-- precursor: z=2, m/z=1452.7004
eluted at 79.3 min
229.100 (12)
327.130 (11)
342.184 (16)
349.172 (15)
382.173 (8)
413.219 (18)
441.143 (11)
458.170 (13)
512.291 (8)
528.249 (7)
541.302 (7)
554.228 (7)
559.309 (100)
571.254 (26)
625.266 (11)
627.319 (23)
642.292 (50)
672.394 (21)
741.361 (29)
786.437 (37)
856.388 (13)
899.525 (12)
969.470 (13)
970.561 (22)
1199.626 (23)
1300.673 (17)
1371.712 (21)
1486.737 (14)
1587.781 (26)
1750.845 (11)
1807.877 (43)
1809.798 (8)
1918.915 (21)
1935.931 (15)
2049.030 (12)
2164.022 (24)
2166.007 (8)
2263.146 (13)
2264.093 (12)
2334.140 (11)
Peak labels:
ion	m/z
y(5)	559.309
b(6)	642.292
y(18)	1807.877
y(7)	786.437
b(7)	741.361
y(16)	1587.781
b(5)	571.254
y(21)	2164.022
internal PMLAVD	627.319
y(12)	1199.626
y(9)	970.561
y(6)	672.394
y(19)-NH3	1918.915
y(14)	1371.712
internal PMLA	413.219
y(13)	1300.673
internal PML	342.184
y(19)	1935.931
y(3)	349.172
y(15)	1486.737
b(9)	969.470
b(8)	856.388
b(4)	458.170
internal PM	229.100
y(20)	2049.030
y(8)	899.525
y(17)	1750.845
y(23)	2334.140
b(6)-NH3	625.266
b(4)-NH3	441.143
b(3)	327.130
internal PMLAV	512.291
b(5)-NH3	554.228
y(5)-H2O	541.302
Candidate: NDPMLAVDIQGYTDATGGDAINLPLSDK
ID confidence: almost certain, 99%
Elemental formula: C124H198N32O46S; Monoisotopic mass: 2903.3859 Da; Error: +0.1 ppm; Explained intensity: 93%; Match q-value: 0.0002; Protein match: Immunogenic 23 kDa lipoprotein PG3 (PBR_1942, D8DWB4); Organism: Segatella baroniae; Measured neutral mass: 2903.386 Da

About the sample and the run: The sample material stems from Segatella baroniae B14. Conditions of this sample: strain: B14; material: cells; medium: M2-B. Digestion: trypsin. The fragmentation method was HCD, and the measurements were made on Q Exactive HF.